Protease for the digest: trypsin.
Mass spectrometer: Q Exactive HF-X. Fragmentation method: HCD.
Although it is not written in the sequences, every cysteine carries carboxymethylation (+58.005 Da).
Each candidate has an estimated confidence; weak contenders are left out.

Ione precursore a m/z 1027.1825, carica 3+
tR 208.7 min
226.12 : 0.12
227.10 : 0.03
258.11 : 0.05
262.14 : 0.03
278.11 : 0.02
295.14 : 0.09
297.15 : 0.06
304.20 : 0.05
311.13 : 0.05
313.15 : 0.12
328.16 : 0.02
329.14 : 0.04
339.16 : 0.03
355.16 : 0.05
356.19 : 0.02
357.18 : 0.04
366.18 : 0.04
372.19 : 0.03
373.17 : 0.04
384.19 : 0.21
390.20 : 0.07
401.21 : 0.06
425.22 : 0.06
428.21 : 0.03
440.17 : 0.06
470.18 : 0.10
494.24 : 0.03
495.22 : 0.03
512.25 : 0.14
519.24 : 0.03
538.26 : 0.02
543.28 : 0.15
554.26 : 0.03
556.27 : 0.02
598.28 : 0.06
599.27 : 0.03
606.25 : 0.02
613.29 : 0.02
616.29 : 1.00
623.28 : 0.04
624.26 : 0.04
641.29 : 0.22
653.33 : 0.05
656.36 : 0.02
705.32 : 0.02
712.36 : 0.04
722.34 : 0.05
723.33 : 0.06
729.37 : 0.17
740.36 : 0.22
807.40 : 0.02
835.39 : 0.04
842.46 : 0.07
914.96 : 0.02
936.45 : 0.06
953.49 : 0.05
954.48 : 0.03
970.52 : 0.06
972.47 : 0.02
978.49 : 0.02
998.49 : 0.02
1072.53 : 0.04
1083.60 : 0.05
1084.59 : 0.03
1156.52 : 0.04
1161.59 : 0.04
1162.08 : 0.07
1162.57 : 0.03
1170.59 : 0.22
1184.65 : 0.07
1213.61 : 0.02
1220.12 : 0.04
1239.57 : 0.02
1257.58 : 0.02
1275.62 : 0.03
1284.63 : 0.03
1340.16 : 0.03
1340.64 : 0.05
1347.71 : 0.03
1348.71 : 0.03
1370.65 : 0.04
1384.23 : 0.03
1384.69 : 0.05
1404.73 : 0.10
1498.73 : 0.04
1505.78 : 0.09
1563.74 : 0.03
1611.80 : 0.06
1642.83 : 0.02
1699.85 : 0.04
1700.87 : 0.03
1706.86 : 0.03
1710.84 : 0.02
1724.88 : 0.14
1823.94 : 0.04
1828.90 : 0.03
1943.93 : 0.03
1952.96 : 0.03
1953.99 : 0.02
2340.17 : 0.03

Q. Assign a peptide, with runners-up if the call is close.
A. SPQAQEVPVSIDEGHTGYTIQLLPEQDK
ID confidence: 99%

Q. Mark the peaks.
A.
ion	m/z
int(PQ)	226.12
int(PE)	227.10
int(QE)	258.11
y(2)	262.14
b(3)-H2O	295.14
int(PQA)	297.15
int(AQE-H2O)	311.13
b(3)	313.15
int(QAQ)	328.16
int(AQE)	329.14
int(QEV-H2O)	339.16
int(PEQ)	355.16
y(6)-H2O++	356.19
int(QEV)	357.18
b(4)-H2O	366.18
y(3)-H2O	372.19
y(3)-NH3	373.17
b(4)	384.19
y(3)	390.20
int(PQAQ)	425.22
int(AQEV)	428.21
int(PEQD)	470.18
b(5)-H2O	494.24
b(5)-NH3	495.22
b(5)	512.25
y(4)	519.24
int(PQAQE)	554.26
y(5)-H2O	598.28
y(5)-NH3	599.27
a(6)	613.29
y(5)	616.29
b(6)-H2O	623.28
b(6)-NH3	624.26
b(6)	641.29
int(PQAQEV)	653.33
y(6)-NH3	712.36
b(7)-H2O	722.34
b(7)-NH3	723.33
y(6)	729.37
b(7)	740.36
y(7)	842.46
y(16)++	914.96
y(8)-NH3	953.49
y(8)	970.52
y(17)++	972.47
y(19)++	1072.53
y(9)	1083.60
y(21)-H2O++	1161.59
y(21)-NH3++	1162.08
y(21)++	1170.59
y(10)	1184.65
y(22)++	1220.12
y(23)-H2O++	1275.62
y(23)++	1284.63
y(24)-NH3++	1340.16
y(11)	1347.71
y(11) 13C	1348.71
y(12)	1404.73
y(13)	1505.78
y(14)	1642.83
y(15)	1699.85
y(16)	1828.90
y(17)	1943.93
y(21)	2340.17

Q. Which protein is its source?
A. Microtubule associated protein 1A (MAP1A, F7HYN0, Callithrix jacchus), residues 1307 to 1334.

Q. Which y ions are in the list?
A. y2, y3, y4, y5, y6, y7, y8, y9, y10, y11, y12, y13, y14, y15, y16, y17, y19, y21, y22 and y23.

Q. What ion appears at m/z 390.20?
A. mz=390.20; ion=y(3); description=the last 3 residues (QDK), charge 1+